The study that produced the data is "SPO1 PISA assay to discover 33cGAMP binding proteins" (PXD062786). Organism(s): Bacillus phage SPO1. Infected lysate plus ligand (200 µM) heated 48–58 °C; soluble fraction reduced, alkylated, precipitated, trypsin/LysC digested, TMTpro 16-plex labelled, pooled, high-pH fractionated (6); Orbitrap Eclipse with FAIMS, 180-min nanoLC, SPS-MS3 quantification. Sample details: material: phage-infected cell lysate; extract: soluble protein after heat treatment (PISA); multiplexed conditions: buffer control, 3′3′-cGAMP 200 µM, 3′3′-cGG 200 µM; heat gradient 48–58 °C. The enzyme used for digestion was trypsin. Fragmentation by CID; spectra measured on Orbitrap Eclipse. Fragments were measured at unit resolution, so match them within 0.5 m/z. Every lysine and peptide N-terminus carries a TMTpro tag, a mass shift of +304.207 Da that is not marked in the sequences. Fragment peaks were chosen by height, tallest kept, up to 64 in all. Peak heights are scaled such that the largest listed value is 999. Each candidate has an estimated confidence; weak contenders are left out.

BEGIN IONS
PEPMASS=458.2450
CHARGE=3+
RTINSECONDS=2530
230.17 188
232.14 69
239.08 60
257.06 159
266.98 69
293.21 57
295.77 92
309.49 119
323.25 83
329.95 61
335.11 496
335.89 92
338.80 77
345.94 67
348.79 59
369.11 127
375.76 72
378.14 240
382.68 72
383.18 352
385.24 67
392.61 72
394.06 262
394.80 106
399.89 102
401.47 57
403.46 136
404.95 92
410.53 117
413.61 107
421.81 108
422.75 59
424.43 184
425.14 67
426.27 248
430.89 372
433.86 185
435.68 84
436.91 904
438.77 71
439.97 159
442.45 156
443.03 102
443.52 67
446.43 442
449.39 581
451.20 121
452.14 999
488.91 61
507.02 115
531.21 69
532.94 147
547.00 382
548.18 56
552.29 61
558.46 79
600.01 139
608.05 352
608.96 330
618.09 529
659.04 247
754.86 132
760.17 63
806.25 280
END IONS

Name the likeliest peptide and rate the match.
ELAM[+15.9949]TIHTH (confidence 0.99)

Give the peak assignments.
257.06 (y2), 369.11 (y6-H2O^2), 378.14 (y6^2), 383.18 (b4^2), 394.06 (y3), 413.61 (y7^2), 433.86 (b1 or b5^2), 452.14 (parent-H2O^3), 507.02 (y4), 547.00 (b2), 548.18 (b2 M+1), 608.05 (y5), 618.09 (b3)

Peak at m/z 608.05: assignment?
The signal at m/z 608.05 corresponds to y5, namely the last 5 residues (TIHTH), charge 1+.

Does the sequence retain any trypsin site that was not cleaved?
There are none.